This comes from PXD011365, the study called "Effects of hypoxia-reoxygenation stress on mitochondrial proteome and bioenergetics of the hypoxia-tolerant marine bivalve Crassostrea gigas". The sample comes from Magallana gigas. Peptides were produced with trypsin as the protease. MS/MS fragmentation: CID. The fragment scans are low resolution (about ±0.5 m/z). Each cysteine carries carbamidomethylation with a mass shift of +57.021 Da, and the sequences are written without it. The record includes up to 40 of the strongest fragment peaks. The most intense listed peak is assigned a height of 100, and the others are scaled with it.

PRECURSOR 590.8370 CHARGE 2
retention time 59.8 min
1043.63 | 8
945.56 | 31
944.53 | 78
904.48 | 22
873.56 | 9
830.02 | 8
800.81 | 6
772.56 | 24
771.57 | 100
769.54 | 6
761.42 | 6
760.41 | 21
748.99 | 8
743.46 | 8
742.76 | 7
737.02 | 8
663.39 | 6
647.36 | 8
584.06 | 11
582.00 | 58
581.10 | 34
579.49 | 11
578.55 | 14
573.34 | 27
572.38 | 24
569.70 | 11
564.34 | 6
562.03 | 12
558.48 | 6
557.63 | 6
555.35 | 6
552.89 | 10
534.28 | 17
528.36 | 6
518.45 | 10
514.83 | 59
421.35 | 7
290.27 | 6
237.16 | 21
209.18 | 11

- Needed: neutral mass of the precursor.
  1179.659 Da, where the mass equals 2 times (m/z − 1.00728).

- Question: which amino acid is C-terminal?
  Arginine [R].

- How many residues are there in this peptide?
  The peptide is 10 residues long.

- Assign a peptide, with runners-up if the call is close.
  HVAIIETIER
Estimated probability: 99%

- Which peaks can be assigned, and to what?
  518.45 = y(4); 647.36 = y(5); 760.41 = y(6); 873.56 = y(7); 944.53 = y(8); 1043.63 = y(9); 237.16 = b(2); 421.35 = b(4); 534.28 = b(5); 663.39 = b(6); 743.46 = y(6)-NH3; 290.27 = b(3)-H2O; 209.18 = a(2); 582.00 = p-H2O++; 761.42 = y(6) iso1; 945.56 = y(8) iso1

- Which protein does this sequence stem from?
  Protocadherin Fat 4 (CGI_10011029, K1QB61), residues 6319 to 6328; number of other genes with the same peptide: 2.